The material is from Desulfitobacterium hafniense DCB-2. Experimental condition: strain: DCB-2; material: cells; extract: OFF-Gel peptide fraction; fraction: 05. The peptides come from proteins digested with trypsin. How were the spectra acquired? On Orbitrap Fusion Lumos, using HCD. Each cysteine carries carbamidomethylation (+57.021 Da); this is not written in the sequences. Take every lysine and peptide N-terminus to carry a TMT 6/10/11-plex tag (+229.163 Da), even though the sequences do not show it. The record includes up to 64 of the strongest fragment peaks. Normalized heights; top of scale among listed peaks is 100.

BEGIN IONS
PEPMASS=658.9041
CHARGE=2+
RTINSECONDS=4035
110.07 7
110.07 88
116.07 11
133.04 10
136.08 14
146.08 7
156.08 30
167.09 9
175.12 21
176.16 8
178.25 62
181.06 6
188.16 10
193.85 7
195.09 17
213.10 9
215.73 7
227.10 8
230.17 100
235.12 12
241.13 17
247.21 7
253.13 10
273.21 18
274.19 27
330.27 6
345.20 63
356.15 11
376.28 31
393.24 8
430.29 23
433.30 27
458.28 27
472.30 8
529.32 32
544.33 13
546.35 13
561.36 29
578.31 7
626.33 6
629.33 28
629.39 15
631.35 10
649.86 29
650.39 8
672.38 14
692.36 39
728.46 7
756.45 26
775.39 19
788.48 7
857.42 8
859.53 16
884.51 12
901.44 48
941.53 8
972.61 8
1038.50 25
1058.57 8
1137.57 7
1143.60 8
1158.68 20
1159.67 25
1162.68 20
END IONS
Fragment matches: 376.28 [y1 +K]; 433.30 [y2 +G]; 561.36 [y3 +Q]; 788.48 [y5 +QV]; 859.53 [y6 +A]; 972.61 [y7 +I]; 345.20 [b1 +D]; 458.28 [b2 +I]; 529.32 [b3 +A]; 756.45 [b5 +QV]; 884.51 [b6 +Q]; 941.53 [b7 +G]; 544.33 [y3-NH3]; 430.29 [a2]; 728.46 [a5]; 650.39 [precursor-NH3++]; 230.17 [intact tag]
Match: DIAQVQGK (99%)
Molecular formula: C52[13C]8H103N13[15N]2O17
Theoretical neutral mass: 1315.7865 Da
Share of listed intensity explained: 35%
Bonds covered: 6 of 7
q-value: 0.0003
Measured neutral mass: 1315.794 Da
Order not shown by the fragments: Q4-V5
Further peaks fit a co-eluting peptide: YWNM[+15.9949]VHGNTPEEVR [z=3] - 175.12 [y1]; 274.19 [y2]; 629.33 [y5]; 901.44 [y8]; 1038.50 [y9]; 1137.57 [y10]